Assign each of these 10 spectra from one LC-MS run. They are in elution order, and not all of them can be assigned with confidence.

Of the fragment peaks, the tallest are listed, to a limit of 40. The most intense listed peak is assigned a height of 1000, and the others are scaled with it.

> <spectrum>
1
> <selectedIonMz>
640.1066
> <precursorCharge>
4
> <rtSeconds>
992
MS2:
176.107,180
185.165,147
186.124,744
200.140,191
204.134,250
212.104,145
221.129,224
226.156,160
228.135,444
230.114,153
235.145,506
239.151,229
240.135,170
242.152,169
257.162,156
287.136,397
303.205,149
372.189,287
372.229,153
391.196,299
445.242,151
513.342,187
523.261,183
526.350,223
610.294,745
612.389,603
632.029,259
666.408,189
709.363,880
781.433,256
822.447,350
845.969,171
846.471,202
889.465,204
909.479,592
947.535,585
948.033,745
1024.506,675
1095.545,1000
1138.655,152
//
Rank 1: TAGGIYVPDSAKEKPQRGVVQAVGK picked at isotope +2
Confidence in the match: high
Other contenders: none found
Peak identities: {"709.36": "b14^2+", "948.03": "y18^2+ iso1", "186.12": "y2-H2O", "947.54": "y18^2+", "228.14": "internal-GGI", "287.14": "b4", "391.20": "internal-GGIY", "632.03": "y18^3+", "204.13": "y2", "230.11": "b3", "1138.66": "y11", "303.21": "y3", "212.10": "b3-H2O"}

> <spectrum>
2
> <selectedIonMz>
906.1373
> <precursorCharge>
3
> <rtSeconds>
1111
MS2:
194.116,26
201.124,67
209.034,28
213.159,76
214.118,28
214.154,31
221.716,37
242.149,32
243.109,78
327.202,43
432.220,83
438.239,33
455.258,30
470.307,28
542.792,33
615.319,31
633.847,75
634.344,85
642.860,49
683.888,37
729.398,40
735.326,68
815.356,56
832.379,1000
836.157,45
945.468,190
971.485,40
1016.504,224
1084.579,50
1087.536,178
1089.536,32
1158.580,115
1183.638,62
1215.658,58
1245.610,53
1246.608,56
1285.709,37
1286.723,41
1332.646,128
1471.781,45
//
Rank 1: LVNQSKGTQQVTVSSAAALPSSEQER picked at isotope +1
Confidence in the match: very high
Other contenders: none found
Peak identities: {"832.38": "y7", "1016.50": "y9", "945.47": "y8", "1087.54": "y10", "1332.65": "y13", "1158.58": "y11", "634.34": "b12-NH3^2+", "432.22": "y3", "243.11": "internal-NQ", "213.16": "b2", "633.85": "b12-H2O^2+", "735.33": "y6", "201.12": "internal-VT", "1183.64": "b11", "1246.61": "y12 iso1", "815.36": "y7-NH3", "1245.61": "y12", "1084.58": "b10", "642.86": "b12^2+", "327.20": "b3", "542.79": "b10^2+", "438.24": "b4-NH3", "455.26": "b4", "214.12": "internal-VN"}

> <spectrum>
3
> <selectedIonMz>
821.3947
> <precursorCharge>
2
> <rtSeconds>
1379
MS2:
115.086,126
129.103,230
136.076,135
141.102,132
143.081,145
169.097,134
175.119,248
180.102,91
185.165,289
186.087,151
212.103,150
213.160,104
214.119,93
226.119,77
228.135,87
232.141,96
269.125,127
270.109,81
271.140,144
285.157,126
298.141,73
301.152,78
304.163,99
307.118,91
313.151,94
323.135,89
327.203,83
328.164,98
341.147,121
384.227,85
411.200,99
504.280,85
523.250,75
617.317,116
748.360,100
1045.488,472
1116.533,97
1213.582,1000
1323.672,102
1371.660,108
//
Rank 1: AAQGTPAPAEMAQWGR
Confidence in the match: very high
Other contenders: none found
Peak identities: {"1213.58": "y11", "1045.49": "y9", "175.12": "y1", "186.09": "internal-QG", "143.08": "b2", "271.14": "b3", "169.10": "internal-PA", "141.10": "internal-PA-CO", "115.09": "a2", "617.32": "y5", "1371.66": "y13", "748.36": "y6", "411.20": "b5-H2O", "328.16": "b4", "1116.53": "y10", "232.14": "y2", "523.25": "y9^2+", "298.14": "internal-PAE"}

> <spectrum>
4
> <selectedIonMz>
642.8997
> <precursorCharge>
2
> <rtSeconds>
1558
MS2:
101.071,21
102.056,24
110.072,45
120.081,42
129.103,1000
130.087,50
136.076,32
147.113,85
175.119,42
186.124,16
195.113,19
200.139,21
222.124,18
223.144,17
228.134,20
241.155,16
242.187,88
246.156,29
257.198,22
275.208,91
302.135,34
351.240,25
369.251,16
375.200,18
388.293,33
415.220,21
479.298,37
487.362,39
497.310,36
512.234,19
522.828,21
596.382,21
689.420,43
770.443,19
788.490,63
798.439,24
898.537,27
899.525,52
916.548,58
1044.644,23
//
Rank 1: [Formyl]-VLKQVSDVLKK
Confidence in the match: high
Other contenders: none found
Peak identities: {"129.10": "y1-H2O", "275.21": "y2", "147.11": "y1", "788.49": "y7", "916.55": "y8", "899.53": "y8-NH3", "130.09": "y1-NH3", "689.42": "y6", "487.36": "y4", "479.30": "b4-H2O", "497.31": "b4", "302.14": "internal-VSD", "388.29": "y3", "898.54": "y8-H2O", "351.24": "b3-H2O", "798.44": "b7", "1044.64": "y9", "257.20": "y2-H2O", "101.07": "Imm-Q", "596.38": "b5", "522.83": "y9^2+", "415.22": "internal-SDVL", "770.44": "a7", "223.14": "b2-H2O", "369.25": "b3", "241.16": "b2"}

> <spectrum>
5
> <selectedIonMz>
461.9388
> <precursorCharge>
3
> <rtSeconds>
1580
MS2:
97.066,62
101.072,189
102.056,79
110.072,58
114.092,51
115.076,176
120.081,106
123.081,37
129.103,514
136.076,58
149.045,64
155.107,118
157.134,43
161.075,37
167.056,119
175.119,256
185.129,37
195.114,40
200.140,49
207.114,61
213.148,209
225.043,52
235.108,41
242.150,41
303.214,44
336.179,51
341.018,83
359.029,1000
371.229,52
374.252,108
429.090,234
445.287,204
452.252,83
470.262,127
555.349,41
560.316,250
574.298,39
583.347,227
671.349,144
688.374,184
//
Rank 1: [Formyl]-IAKELIQDAAKR
Confidence in the match: moderate
Other contenders: none found
Peak identities: {"175.12": "y1", "560.32": "y5", "583.35": "b5", "445.29": "y4", "101.07": "Imm-Q", "688.37": "y6", "671.35": "y6-NH3", "470.26": "b4", "374.25": "y3", "452.25": "b4-H2O", "102.06": "Imm-E", "371.23": "internal-KEL", "114.09": "a1", "336.18": "y6-NH3^2+", "303.21": "y2", "555.35": "a5", "195.11": "b2-H2O", "185.13": "a2"}

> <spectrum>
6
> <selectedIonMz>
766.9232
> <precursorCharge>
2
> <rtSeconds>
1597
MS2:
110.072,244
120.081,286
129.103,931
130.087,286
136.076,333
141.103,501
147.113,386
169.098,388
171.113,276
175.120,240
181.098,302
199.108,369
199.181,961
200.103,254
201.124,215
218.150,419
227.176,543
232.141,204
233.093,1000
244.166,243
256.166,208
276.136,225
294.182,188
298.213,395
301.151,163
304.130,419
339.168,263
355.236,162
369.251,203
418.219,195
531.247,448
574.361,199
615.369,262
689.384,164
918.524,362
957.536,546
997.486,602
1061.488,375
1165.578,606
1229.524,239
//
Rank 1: [Formyl]-FGAPTITKDGVTVAK
Confidence in the match: high
Other contenders: none found
Peak identities: {"233.09": "b2", "129.10": "y1-H2O", "218.15": "y2", "304.13": "b3", "147.11": "y1", "918.52": "y9", "120.08": "Imm-F", "130.09": "y1-NH3", "276.14": "a3", "201.12": "y2-NH3", "574.36": "y6", "689.38": "y7", "301.15": "internal-KDG"}

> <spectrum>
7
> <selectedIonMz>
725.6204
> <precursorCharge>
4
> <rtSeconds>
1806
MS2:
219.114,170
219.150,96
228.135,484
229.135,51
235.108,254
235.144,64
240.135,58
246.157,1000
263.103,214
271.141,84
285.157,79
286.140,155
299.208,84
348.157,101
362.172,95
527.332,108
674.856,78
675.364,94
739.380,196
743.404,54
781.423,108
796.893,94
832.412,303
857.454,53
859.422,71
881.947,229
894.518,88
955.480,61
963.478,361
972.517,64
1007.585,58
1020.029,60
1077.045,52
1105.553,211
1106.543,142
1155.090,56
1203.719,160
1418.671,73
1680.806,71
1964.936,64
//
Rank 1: GVAVDFVGNIYVADESNNRIQKFDAR picked at isotope +2
Confidence in the match: high
Other contenders: none found
Peak identities: {"246.16": "y2", "228.14": "b3", "963.48": "y16^2+", "832.41": "y14^2+", "235.11": "internal-DF-CO", "881.95": "y15^2+", "263.10": "internal-DF", "1105.55": "y19^2+", "739.38": "y12^2+", "286.14": "internal-AVD", "362.17": "internal-VDF", "675.36": "y11^2+ iso1", "796.89": "y13^2+", "271.14": "internal-VGN", "285.16": "internal-GNI", "674.86": "y11^2+", "972.52": "b10", "1020.03": "y17^2+", "1155.09": "y20^2+", "1077.05": "y18^2+"}

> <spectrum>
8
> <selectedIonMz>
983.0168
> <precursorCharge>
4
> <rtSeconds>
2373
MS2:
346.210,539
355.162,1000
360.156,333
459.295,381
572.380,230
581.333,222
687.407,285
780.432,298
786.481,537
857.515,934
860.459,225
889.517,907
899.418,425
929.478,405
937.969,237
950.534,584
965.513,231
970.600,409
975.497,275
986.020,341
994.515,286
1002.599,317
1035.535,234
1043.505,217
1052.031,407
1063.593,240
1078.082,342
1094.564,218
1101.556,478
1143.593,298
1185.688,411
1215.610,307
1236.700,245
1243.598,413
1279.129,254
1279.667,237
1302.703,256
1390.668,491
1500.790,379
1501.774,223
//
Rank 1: SSEIRNPDGSTVFKLENIDVPEQWSQLAVDILAQK picked at isotope +2
Confidence in the match: moderate
Other contenders: SSEIRNPDGSTVFKLENIDVPEQ[Deamidated]WSQLAVDILAQK picked at isotope +1, very low
Deamidation and a 13C precursor both add about 1 Da.
Peak identities, taking the likeliest candidate: {"355.16": "internal-PEQ", "857.52": "y8", "346.21": "y3", "786.48": "y7", "1390.67": "b13", "1101.56": "b20^2+", "899.42": "b8", "1243.60": "b12", "1185.69": "y11", "970.60": "y9", "1052.03": "b19^2+", "459.30": "y4", "1215.61": "a12", "994.52": "b18^2+", "687.41": "y6", "937.97": "b17^2+", "572.38": "y5", "1043.51": "b19-NH3^2+"}

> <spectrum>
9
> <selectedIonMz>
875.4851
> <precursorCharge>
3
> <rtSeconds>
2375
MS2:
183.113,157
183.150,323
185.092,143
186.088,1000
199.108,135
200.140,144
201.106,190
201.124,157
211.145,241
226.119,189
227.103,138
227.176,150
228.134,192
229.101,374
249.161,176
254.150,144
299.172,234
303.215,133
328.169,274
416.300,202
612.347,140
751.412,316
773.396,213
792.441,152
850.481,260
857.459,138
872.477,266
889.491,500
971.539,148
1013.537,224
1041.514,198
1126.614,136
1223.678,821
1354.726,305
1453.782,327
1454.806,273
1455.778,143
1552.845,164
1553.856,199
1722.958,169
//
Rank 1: ANLPMVFQGLVVMPLYVGYDLKR picked at isotope +1
Confidence in the match: very high
Other contenders: none found
Peak identities: {"186.09": "b2", "1223.68": "y10", "229.10": "internal-PM", "1453.78": "y12", "183.15": "internal-LP-CO", "751.41": "y6", "1354.73": "y11", "328.17": "internal-PMV", "850.48": "y7", "211.15": "internal-LP", "299.17": "b3", "1013.54": "y8", "773.40": "b7", "416.30": "y3", "1553.86": "y13 iso1", "228.13": "internal-NL", "201.11": "internal-PM-CO", "1722.96": "y15", "1552.85": "y13", "200.14": "y3-NH3^2+", "612.35": "y10^2+", "1126.61": "y9", "303.22": "y2"}

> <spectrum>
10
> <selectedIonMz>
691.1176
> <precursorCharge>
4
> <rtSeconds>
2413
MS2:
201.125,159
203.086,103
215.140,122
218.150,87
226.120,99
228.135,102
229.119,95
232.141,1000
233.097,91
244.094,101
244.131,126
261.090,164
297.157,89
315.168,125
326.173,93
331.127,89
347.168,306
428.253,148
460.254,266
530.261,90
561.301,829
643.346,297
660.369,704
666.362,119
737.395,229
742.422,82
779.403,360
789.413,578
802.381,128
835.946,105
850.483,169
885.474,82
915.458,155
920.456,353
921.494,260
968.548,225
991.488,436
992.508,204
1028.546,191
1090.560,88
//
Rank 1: DKALMDQIIKASQDLVAMEVTLDGR picked at isotope +1
Confidence in the match: very high
Other contenders: none found
Peak identities: {"232.14": "y2", "561.30": "y5", "660.37": "y6", "789.41": "y7", "991.49": "y9", "779.40": "b14^2+", "920.46": "y8", "347.17": "y3", "643.35": "y6-NH3", "460.25": "y4", "1028.55": "b9", "261.09": "internal-ME", "201.13": "internal-VT", "915.46": "b8", "428.25": "b4", "802.38": "b7", "244.13": "b2", "315.17": "b3", "215.14": "internal-TL", "835.95": "b15^2+", "203.09": "internal-AM", "244.09": "internal-DQ", "226.12": "b2-H2O", "229.12": "internal-DL", "233.10": "internal-ME-CO", "297.16": "b3-H2O", "331.13": "internal-SQD", "1090.56": "y10", "885.47": "b16^2+"}

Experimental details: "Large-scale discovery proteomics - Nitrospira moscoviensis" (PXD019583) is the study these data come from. Sample organism: Nitrospira moscoviensis. Sample details: strain: M-1; genome: NZ_CP011801.1; material: cells; medium: NOB mineral salts medium with nitrite; setting: membrane bioreactor, steady state; extract: membrane protein fraction (DDM solubilised). The sample was digested using trypsin. The mass spectrometer used for acquisition was Q Exactive.